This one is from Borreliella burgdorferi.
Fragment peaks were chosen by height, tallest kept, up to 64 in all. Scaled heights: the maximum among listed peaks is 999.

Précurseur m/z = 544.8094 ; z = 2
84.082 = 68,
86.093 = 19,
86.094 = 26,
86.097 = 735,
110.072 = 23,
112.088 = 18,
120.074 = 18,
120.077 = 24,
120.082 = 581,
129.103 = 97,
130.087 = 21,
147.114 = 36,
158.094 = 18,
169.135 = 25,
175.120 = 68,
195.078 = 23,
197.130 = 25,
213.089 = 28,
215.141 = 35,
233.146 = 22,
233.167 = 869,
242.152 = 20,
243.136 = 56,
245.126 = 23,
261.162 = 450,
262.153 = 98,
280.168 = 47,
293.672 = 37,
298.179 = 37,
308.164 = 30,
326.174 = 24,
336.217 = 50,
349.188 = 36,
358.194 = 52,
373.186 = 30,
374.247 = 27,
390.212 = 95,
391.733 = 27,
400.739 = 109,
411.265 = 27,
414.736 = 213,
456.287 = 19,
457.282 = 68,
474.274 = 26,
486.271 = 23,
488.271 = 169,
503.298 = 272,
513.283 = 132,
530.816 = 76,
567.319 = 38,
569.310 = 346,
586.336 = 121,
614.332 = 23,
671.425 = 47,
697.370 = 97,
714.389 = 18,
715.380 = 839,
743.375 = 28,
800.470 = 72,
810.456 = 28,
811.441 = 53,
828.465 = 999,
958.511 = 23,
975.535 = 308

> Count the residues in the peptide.
9 residues long.

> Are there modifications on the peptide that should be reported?
Yes, it bears deamidation on N8.

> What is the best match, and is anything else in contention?
IFGPWILN(deam)K, probability 98%

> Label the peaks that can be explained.
828.465 is y7 | 233.167 is a2 | 86.097 is immonium L/I | 120.082 is immonium F | 261.162 is b2 | 975.535 is y8 | 414.736 is y7++ | 488.271 is y8++ | 129.103 is y1-H2O | 84.082 is immonium K-NH3 | 811.441 is y7-NH3 | 147.114 is y1 | 958.511 is y8-NH3 | 130.087 is y1-NH3

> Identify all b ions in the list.
b2.